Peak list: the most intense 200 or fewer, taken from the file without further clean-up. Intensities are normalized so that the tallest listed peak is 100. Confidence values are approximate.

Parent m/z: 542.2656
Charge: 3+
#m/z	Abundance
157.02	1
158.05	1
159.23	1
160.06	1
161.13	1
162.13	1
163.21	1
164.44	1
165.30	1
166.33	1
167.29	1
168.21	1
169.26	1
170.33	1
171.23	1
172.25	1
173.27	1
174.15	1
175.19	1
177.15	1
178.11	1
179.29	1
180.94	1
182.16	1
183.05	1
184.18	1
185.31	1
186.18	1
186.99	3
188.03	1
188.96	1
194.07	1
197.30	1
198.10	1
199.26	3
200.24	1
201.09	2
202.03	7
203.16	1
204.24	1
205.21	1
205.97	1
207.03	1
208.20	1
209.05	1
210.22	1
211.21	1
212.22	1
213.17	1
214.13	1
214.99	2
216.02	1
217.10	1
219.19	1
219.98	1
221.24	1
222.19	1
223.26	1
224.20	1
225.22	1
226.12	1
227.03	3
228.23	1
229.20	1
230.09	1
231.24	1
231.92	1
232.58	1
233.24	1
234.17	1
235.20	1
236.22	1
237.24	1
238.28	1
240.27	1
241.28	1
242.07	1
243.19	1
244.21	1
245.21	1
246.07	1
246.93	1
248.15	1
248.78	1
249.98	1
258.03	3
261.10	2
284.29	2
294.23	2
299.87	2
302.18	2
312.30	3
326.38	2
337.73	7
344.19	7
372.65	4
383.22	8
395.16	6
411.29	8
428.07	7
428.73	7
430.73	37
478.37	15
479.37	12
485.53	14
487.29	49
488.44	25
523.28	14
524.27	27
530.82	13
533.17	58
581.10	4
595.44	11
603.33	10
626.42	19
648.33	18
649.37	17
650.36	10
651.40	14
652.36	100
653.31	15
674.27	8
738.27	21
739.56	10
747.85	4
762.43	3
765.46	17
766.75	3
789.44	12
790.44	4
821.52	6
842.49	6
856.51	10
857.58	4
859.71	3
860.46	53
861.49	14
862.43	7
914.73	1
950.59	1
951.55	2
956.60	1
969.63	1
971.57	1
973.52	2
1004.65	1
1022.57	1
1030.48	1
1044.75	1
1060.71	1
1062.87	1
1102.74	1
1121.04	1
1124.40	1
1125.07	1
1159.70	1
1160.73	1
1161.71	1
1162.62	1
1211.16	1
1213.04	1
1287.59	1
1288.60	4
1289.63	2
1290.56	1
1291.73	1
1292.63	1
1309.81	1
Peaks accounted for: 595.44 = y4, 652.36 = y5, 765.46 = y6, 383.22 = y6(2+), 951.55 = y8, 603.33 = b6, 674.27 = b7, 337.73 = b7(2+), 789.44 = b8, 395.16 = b8(2+), 860.46 = b9, 430.73 = b9(2+), 487.29 = b10(2+), 1288.60 = b13, 842.49 = b9-H2O, 478.37 = b10-H2O(2+), 738.27 = b14(2+) or y14-H2O(2+), 653.31 = y5 isotope, 790.44 = b8 isotope, 861.49 = b9 isotope, 1289.63 = b13 isotope
Proposed peptide: MATEVAADALGEEWK(+4) (prob. 99%)
Mods: a SILAC label on K15 | Mass error: -0.2 ppm | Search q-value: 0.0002 | Protein match: Small ribosomal subunit protein eS6 (RPS6, P62753) | Position in protein: 32-46 | Taxon: Homo sapiens

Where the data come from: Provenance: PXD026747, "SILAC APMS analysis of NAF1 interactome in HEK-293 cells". Species: Homo sapiens. Recorded for this sample: strain: Flp-In T-REx 293; material: cells; time: 3 h induction. Proteins were cut into peptides with trypsin. Acquired on LTQ Orbitrap Elite. Fragment m/z values are accurate only to about 0.5.